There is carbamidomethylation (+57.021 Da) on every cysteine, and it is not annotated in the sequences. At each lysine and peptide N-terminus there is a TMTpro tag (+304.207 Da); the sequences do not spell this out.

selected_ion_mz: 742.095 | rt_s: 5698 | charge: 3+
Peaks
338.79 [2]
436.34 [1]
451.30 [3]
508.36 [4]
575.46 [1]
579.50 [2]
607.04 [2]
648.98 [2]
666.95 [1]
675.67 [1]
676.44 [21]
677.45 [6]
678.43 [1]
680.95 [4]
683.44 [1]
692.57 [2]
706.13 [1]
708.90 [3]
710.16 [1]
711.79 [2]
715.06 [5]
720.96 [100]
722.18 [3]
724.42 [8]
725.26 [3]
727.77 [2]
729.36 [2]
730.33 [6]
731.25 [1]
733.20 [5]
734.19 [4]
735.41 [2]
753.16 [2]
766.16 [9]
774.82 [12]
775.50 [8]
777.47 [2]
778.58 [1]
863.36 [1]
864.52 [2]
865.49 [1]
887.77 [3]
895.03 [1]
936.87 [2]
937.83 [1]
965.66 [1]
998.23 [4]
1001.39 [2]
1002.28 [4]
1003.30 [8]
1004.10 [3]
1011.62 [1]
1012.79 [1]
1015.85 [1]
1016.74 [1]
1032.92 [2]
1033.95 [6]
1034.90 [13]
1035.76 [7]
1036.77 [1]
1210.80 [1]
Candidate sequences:
- MKM(+15.99)PTFSTPGAK: 0.90
- M(+15.99)KMPTFSTPGAK: 0.05
Modifications: oxidation on M3 | Formula: C81[13C]21H169N17[15N]6O26S2 | Calculated monoisotopic mass: 2223.2577 Da | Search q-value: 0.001 | Protein match: Neuroblast differentiation-associated protein AHNAK (AHNAK, Q09666) | Protein positions: 631-642 | Taxon: Homo sapiens | Stretches of unproven order: M1-M3, P4-F6, P9-A11
Peak assignments under the best match: y1 451.30, b3²⁺ 508.36, y4 676.44, y4 13C 677.45, b6²⁺ 680.95, b7²⁺ 724.42, b8-H2O²⁺ 766.16, b8²⁺ 774.82, y5 777.47, y5 13C 778.58, y6 864.52, y6 13C 865.49, b11²⁺ 887.77

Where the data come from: Sample species: Homo sapiens. Recorded for this sample: strain: HEK293A; material: cells; extract: streptavidin pulldown of biotinylated proteins; multiplexed conditions: Galphaq(Q209L)-TurboID, Galphaq(wild type)-TurboID, TurboID-CaaX control. Protease for the digest: trypsin. For these measurements the instrument was Orbitrap Fusion and fragmentation was done by CID. Fragments were measured at unit resolution, so match them within 0.5 m/z.